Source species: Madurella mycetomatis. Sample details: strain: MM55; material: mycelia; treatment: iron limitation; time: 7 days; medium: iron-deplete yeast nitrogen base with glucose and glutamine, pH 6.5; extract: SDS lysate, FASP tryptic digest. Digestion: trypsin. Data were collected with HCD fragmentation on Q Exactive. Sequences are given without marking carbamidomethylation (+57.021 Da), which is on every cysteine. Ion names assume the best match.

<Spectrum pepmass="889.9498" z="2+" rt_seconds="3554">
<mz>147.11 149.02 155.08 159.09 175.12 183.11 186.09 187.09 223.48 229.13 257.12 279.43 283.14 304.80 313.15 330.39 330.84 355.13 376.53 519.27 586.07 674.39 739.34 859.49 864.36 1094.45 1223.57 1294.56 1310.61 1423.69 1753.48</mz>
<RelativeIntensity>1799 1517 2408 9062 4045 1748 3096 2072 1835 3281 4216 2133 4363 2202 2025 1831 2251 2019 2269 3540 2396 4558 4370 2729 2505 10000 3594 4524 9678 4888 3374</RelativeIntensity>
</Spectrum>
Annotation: 175.12 is y1, 186.09 is b3, 229.13 is a4, 257.12 is b4, 674.39 is y6, 1223.57 is y11, 1310.61 is y12, 1423.69 is y13
What it could be:
- GAGAVLSFETGDVALSER	probable, 90%
Elemental formula: C76H123N21O28; Theoretical neutral mass: 1777.8846 Da; Mass error: +0.2 ppm; Intensity explained: 34%; Protein match: Cystathionine beta-lyase (MMYC01_200112, A0A150AS92); Species: Madurella mycetomatis; Measured neutral mass: 1777.885 Da; Order not shown by the fragments: G1-G3, F8-D12, V13-E17